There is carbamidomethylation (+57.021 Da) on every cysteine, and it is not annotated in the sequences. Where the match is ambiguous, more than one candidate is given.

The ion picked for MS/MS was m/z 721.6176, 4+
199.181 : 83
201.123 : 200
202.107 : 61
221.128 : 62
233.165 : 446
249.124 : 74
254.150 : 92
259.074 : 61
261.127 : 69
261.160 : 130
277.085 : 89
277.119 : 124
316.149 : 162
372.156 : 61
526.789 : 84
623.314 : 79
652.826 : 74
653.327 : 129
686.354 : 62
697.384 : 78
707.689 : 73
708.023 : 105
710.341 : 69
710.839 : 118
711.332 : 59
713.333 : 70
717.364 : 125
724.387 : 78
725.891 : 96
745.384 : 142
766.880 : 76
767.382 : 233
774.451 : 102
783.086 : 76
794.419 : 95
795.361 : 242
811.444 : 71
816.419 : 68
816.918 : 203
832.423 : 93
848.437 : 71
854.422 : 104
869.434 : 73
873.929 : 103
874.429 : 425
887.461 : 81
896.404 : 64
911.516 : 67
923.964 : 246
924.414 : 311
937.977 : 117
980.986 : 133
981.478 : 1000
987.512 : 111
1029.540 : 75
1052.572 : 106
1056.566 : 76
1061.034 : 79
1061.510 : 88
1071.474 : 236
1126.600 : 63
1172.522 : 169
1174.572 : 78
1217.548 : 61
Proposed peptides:
1) FIEM(ox)ILM(ox)VTADHGPAVSGAHNTIVTAR | 99%
Elemental formula: C125H203N35O39S2
Precursor mass error: -0.2 ppm
Share of listed intensity explained: 24%
Backbone bonds with an ion: 13 of 26
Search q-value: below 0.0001
Protein match: ATP-citrate synthase (Esi_0175_0014, D7FN48)
Neutral mass: 2882.441 Da
Order taken from the database: F1-I2, E3-M4, A10-D11, P14-V16, S17-A19, N21-R27
Identified fragments:
- 774.451: y7
- 911.516: y8
- 1126.600: y11
- 697.384: y14^2
- 725.891: y15^2
- 794.419: y16^2
- 887.461: y18^2
- 937.977: y19^2
- 987.512: y20^2
- 1061.034: y21^2
- 707.689: y21^3
- 745.384: y22^3
- 783.086: y23^3
- 261.160: b2
- 233.165: a2
- 717.364: precursor-NH3^4
- 708.023: y21^3+i

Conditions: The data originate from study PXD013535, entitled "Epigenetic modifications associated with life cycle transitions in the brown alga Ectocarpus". Taxon: Ectocarpus siliculosus. Conditions of this sample: strain: Ec32; material: histones from isolated nuclei; extract: acid-extracted histones, SDS-PAGE gel band, protease digest. Proteins were cut into peptides with trypsin. These are HCD spectra acquired on Q Exactive HF-X.